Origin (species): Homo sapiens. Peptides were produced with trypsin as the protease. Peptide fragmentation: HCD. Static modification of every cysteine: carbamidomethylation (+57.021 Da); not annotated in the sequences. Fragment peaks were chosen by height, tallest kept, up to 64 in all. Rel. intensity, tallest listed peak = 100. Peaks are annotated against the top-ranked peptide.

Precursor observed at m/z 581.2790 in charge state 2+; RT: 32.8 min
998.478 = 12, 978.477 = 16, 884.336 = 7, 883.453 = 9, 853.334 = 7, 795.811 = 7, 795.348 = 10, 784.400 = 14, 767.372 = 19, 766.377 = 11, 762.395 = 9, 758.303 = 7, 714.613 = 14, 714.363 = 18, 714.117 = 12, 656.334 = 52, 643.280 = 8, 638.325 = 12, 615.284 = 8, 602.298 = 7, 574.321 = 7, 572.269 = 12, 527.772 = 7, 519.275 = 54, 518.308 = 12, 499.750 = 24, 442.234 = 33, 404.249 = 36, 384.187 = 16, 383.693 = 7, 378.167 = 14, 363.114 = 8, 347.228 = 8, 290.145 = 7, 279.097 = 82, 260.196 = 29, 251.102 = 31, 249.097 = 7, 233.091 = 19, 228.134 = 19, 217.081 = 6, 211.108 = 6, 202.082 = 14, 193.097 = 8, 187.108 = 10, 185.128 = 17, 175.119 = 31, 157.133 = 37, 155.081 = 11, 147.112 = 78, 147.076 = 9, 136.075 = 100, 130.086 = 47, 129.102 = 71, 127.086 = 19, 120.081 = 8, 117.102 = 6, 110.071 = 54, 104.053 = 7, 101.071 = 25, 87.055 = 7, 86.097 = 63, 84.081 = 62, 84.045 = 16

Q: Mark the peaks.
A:
84.05  Imm-Q-NH3
84.08  Imm-K-NH3
86.10  Imm-L/I
101.07  Imm-Q
110.07  Imm-H
129.10  y1-H2O
130.09  y1-NH3
136.08  Imm-Y
147.11  y1
228.13  int. VQ
251.10  a2
260.20  y2
279.10  b2
347.23  y3
378.17  b3
383.69  y7-H2O++
384.19  y7-NH3++
404.25  y4
442.23  y8++
499.75  y9++
519.28  y5
572.27  p-H2O++
615.28  a5
638.33  y6-H2O
643.28  b5
656.33  y6
758.30  b6
766.38  y7-H2O
767.37  y7-NH3
784.40  y7
883.45  y8
998.48  y9

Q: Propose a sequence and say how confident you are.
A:
1) YDVQHN[Deamidated]GSLK	secure

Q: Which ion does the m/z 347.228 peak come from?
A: The peak at m/z 347.228 is assigned to y3, which represents the last 3 residues (SLK), charge 1+.